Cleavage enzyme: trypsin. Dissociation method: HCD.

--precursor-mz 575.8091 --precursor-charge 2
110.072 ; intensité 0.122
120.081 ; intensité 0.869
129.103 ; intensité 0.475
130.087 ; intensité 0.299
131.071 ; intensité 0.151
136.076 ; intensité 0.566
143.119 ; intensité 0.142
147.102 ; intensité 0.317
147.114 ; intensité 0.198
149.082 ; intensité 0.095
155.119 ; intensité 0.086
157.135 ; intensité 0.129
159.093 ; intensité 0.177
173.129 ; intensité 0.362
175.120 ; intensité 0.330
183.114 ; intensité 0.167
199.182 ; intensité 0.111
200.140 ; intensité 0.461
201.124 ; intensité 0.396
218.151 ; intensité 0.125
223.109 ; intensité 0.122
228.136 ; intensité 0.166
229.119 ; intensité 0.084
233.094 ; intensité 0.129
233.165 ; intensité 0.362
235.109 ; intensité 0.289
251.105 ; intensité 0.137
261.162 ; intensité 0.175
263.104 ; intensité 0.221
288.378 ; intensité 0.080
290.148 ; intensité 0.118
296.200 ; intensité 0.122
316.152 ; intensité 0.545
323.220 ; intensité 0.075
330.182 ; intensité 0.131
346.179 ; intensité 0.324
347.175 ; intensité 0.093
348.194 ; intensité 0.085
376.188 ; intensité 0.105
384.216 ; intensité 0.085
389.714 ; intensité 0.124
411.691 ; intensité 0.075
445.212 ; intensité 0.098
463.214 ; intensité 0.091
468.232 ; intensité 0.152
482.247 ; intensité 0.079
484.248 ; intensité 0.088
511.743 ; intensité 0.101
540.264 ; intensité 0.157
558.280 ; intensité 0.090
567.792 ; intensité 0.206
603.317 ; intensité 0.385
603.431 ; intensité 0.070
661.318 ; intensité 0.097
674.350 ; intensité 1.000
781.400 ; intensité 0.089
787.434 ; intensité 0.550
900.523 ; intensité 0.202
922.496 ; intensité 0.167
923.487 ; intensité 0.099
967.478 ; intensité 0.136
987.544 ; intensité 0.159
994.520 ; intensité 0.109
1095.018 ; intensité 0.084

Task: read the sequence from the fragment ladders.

With a charge of 2+, the precursor at m/z 575.8091 amounts to 1149.604 Da as a neutral molecule.

y ladder as read from the C-terminus, with water plus a proton (19.018) as the base:
y1 175.120: +156.102 = R
y2 290.148: +115.028 = D
y 603.317: +313.169 = an unresolved gap
y 674.350: +71.033 = A
y 787.434: +113.084 = L/I
y 900.523: +113.089 = L/I
y 987.544: +87.021 = S
From the last y ion up to MH+: 163.07 = Y

The steps fix YSLLA[313.169 Da]DR, where a mass stands for residues that they leave open. L = Leu or Ile.

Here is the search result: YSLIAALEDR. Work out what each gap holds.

Gap 313.169 -> ALE (313.164)
The peptide's calculated mass is 1149.603 Da.

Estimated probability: 0.99
Marked peaks:
175.12	y1 +R
290.15	y2 +D
603.32	y5 +ALE
674.35	y6 +A
787.43	y7 +I
900.52	y8 +L
987.54	y9 +S
251.11	b2 +YS
233.09	b2-H2O
346.18	b3-H2O
223.11	a2
136.08	Imm-Y